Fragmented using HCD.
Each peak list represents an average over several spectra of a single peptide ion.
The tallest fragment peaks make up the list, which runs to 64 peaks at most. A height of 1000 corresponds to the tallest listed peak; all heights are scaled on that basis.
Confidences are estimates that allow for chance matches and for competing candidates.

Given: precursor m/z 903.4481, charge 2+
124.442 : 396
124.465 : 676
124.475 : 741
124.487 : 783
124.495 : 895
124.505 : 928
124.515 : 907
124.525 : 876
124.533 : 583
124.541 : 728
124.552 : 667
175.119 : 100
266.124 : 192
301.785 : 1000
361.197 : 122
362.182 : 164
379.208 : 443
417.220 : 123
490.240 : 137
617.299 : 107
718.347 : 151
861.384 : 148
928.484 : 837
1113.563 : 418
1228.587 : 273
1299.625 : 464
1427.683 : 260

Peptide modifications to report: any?
Modifications to report: none.

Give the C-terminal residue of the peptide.
R, that is, arginine.

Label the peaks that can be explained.
  175.119 y1 +R
  417.220 y3 +QN
  617.299 y5 +AE
  718.347 y6 +T
  928.484 y8 +PL
  1113.563 y10 +GQ
  1228.587 y11 +D
  1299.625 y12 +A
  1427.683 y13 +Q
  379.208 b3 +QIH
  361.197 b3-H2O
  362.182 b3-NH3
  490.240 b4-NH3
  861.384 b8-NH3

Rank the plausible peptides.
QIHQADGQPLTAEQNR 0.99

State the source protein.
Miniconductance mechanosensitive channel MscM (mscM, P39285), residues 362 to 377.

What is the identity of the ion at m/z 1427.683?
m/z 1427.683 corresponds to y13, i.e. the last 13 residues (QADGQPLTAEQNR), charge 1+.